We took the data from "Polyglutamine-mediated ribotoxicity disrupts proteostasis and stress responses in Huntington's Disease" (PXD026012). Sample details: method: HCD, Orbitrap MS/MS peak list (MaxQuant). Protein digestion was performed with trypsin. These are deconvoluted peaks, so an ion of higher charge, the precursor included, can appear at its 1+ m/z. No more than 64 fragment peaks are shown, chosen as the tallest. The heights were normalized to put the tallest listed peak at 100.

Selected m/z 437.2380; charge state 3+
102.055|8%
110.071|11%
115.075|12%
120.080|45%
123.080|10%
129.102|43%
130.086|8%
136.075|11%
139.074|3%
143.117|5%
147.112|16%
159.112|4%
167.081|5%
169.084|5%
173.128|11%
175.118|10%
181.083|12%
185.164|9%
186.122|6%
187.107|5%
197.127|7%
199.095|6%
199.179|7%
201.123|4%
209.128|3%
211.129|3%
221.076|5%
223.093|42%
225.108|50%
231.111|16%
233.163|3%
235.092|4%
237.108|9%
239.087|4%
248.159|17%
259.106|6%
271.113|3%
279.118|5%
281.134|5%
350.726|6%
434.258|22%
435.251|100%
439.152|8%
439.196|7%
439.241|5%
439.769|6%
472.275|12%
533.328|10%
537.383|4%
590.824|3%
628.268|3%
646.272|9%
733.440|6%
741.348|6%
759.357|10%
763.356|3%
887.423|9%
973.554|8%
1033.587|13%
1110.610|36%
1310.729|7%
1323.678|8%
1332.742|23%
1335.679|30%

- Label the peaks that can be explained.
  a1	102.06
imm(F)	120.08
y1-H2O	129.10
y1-NH3	130.09
y1	147.11
y2	248.16
b2-H2O	259.11
y4	434.26
y5	533.33
y11²⁺	590.82
y7	733.44
b7-H2O	759.36
y10	1033.59

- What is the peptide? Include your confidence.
  EFDGKSLVSVTK
Reliability: 0.99
Lower-ranked matches: nothing close